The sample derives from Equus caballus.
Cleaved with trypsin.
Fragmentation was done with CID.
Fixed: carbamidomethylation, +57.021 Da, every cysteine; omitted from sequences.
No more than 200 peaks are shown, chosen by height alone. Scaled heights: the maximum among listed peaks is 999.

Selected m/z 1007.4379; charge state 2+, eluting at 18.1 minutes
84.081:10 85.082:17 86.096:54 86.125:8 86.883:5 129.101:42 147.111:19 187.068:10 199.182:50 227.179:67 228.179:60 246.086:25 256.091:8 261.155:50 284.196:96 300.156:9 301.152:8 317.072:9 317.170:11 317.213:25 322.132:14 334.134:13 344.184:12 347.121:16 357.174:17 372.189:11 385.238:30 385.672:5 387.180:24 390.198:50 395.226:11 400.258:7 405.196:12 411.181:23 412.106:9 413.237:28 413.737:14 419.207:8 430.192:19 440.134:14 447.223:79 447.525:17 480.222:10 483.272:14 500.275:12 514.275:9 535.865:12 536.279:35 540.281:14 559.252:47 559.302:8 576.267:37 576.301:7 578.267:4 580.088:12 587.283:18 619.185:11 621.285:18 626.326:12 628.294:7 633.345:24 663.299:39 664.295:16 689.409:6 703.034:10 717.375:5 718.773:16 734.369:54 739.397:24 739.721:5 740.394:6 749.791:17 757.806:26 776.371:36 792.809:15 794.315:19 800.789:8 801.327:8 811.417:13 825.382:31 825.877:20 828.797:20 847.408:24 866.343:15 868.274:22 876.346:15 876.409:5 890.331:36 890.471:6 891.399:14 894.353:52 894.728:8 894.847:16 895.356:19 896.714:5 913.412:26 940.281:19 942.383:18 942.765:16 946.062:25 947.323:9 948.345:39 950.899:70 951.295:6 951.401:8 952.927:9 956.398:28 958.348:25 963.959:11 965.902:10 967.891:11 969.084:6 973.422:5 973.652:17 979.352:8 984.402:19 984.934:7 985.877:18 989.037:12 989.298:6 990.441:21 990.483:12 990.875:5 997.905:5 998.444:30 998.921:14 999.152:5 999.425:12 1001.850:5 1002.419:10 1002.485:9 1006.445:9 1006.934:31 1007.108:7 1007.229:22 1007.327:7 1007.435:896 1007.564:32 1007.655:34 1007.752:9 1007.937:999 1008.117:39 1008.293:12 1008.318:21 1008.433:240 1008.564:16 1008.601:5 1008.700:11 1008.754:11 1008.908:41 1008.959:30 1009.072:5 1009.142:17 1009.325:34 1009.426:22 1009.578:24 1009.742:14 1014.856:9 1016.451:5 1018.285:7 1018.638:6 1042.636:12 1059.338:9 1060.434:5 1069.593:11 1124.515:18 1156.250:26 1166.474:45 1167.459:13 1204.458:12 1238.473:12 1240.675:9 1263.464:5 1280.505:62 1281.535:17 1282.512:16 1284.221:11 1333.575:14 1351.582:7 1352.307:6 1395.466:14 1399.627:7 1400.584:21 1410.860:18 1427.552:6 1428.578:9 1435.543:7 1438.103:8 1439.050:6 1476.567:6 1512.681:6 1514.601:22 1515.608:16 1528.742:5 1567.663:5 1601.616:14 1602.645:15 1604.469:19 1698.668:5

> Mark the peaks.
147.11  y1
261.16  y2
390.20  y3
447.22  y4
576.27  y5
663.30  y6
776.37  y7
891.40  y8
1166.47  y10
1280.51  y11
1427.55  y12
1514.60  y13
757.81  y13^2+
1601.62  y14
801.33  y14^2+
894.35  y16^2+
950.90  y17^2+
227.18  b2
284.20  b3
413.24  b4
500.28  b5
734.37  b7
1238.47  b11
1351.58  b12
1567.66  b14
129.10  y1-H2O
372.19  y3-H2O
430.19  y4-NH3
1263.46  y11-NH3
792.81  y14-NH3^2+
942.38  y17-NH3^2+
395.23  b4-H2O
990.44  b9-H2O
1333.58  b12-H2O
199.18  a2
998.44  precursor-H2O^2+
998.92  precursor-NH3^2+
1007.44  precursor^2+
300.16  int(LGE)
84.08  immonium K-NH3
86.10  immonium L/I
894.85  y16^2+ iso1
895.36  y16^2+ iso2
951.40  y17^2+ iso1
999.43  precursor-NH3^2+ iso1
1515.61  y13 iso1

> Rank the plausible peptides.
1. LLGESSFNCDDISEGENK: 99%

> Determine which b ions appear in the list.
b2, b3, b4, b5, b7, b11, b12 and b14.

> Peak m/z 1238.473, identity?
The peak at m/z 1238.473 is assigned to b11, which represents the first 11 residues (LLGESSFNCDD), charge 1+.

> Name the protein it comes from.
A-kinase anchoring protein 4 (AKAP4, F6Y5Z4), residues 629 to 646.

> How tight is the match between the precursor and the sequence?
Taking 1007.4389 as the calculated m/z, the error equals -1.0 ppm.